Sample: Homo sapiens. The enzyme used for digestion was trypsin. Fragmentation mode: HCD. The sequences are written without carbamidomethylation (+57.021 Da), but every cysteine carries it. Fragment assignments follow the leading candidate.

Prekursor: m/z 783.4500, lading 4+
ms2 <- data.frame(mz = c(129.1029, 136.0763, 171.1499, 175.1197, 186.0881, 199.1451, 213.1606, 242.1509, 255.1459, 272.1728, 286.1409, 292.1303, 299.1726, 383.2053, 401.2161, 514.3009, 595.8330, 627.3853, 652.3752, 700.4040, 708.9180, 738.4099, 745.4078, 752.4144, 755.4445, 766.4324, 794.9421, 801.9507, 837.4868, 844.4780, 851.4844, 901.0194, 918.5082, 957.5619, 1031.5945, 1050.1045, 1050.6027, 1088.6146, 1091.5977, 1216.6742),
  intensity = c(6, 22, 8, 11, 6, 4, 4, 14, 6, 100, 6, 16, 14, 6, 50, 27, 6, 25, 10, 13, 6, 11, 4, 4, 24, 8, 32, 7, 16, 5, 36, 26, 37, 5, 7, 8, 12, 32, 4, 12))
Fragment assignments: y1 +R (175.1197) | y2 +P (272.1728) | y3 +E (401.2161) | y4 +L (514.3009) | y5 +L (627.3853) | y6 +Q (755.4445) | y7 +Y (918.5082) | y8 +L (1031.5945) | y9 +G (1088.6146) | y10 +Q (1216.6742) | b2 +VV (199.1451) | b9 (1091.5977) | b10++ +V (595.8330) | b11++ +L (652.3752) | b12++ +L (708.9180) | b13++ +D (766.4324) | b14++ +G (794.9421) | b15++ +L (851.4844) | b16++ +V (901.0194) | b17++ +L (957.5619) | b19++ +QG (1050.1045) | b19+++ (700.4040) | y2-NH3 (255.1459) | y3-H2O (383.2053) | a2 (171.1499) | int. QG (186.0881) | int. VL (213.1606) | int. LQ (242.1509) | int. LDG (286.1409) | int. YQ (292.1303) | int. LQG (299.1726) | imm(Y) (136.0763) | b19++ M+1 (1050.6027)
Rank 1: VVKDTTRYQVLLDGLVLQGLYQLLEPR selected as M+1
Confidence in the match: 0.90
Elemental formula: C143H237N37O41
Calculated monoisotopic mass: 3128.7598 Da
Cleavages seen: 19 of 26
Source protein: V-type proton ATPase subunit E 1 (ATP6V1E1, P36543)
Location: 105-131
Protein's organism: Homo sapiens
Order not fixed by the main ion series: K3-Q9